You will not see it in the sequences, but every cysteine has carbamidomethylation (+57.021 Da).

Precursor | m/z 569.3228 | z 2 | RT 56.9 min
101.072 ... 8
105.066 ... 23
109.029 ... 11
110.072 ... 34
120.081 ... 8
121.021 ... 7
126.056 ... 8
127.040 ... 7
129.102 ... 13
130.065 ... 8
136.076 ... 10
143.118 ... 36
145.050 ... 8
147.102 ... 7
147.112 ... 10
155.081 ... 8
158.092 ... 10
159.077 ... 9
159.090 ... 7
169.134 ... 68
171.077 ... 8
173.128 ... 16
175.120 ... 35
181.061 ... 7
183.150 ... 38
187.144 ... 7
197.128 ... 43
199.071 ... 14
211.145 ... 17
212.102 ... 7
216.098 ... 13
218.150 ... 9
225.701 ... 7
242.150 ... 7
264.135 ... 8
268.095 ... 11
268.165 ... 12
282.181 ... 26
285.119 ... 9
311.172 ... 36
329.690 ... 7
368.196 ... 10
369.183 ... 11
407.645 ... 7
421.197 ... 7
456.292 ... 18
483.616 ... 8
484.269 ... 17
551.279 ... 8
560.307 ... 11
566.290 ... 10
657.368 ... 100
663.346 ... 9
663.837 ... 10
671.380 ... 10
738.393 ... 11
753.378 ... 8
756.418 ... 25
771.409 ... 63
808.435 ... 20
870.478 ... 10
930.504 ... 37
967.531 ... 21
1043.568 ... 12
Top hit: GLPVNPGGGTLR
Probability: 0.99
Mods: none; Precursor error: +0.7 ppm; Intensity explained: 33%; Neutral mass: 1136.631 Da
Assignments:
| m/z | ion |
|---|---|
| 175.120 | y1 |
| 657.368 | y7 |
| 771.409 | y8 |
| 870.478 | y9 |
| 967.531 | y10 |
| 484.269 | y10++ |
| 268.165 | b3 |
| 158.092 | y1-NH3 |
| 143.118 | a2 |
| 212.102 | int PGG |
| 216.098 | int GGT |
| 311.172 | int PVN |

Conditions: The biological source of the sample is Chlamydomonas reinhardtii. Conditions of this sample: strain: 21gr (CC-1690, mt+); genotype: wild type; material: cilia. Peptides were generated by digestion with trypsin. Spectra from Q Exactive HF, fragmentation method HCD.